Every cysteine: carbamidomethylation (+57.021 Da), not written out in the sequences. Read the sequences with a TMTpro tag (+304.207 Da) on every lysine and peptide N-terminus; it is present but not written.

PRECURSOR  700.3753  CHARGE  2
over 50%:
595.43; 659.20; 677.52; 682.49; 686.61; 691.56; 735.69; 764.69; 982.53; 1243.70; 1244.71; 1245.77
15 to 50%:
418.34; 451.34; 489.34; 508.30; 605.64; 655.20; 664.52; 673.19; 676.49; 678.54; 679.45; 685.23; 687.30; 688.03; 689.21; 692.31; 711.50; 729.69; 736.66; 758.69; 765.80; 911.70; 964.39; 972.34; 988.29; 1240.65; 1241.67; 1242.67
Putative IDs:
1) LAAEQFCTR (confidence 90%)
Modified residues: only the fixed ones | Formula: C54[13C]7H99N15[15N]2O18S | Calculated monoisotopic mass: 1398.7250 Da | From protein: Dedicator of cytokinesis protein 6 (DOCK6, Q96HP0) | Protein positions: 378-386 | Taxon: Homo sapiens | Precursor neutral mass: 1398.736 Da
Fragment assignments: 418.34: b1, 489.34: b2, 691.56: prec-H2O^2, 692.31: prec-NH3^2, 711.50: y5, 911.70: y7, 964.39: b6 or y8-H2O, 982.53: y8

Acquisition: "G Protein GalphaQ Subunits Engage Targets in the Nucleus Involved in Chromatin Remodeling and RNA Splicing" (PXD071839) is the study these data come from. The sample analysed here came from Homo sapiens. Sample conditions: strain: HEK293A; material: cells; extract: streptavidin pulldown of biotinylated proteins; multiplexed conditions: Galphaq(Q209L)-TurboID, Galphaq(wild type)-TurboID, TurboID-CaaX control. Digestion enzyme: trypsin. Mass spectrometer Orbitrap Fusion, fragmentation CID. Fragment m/z values are accurate only to about 0.5.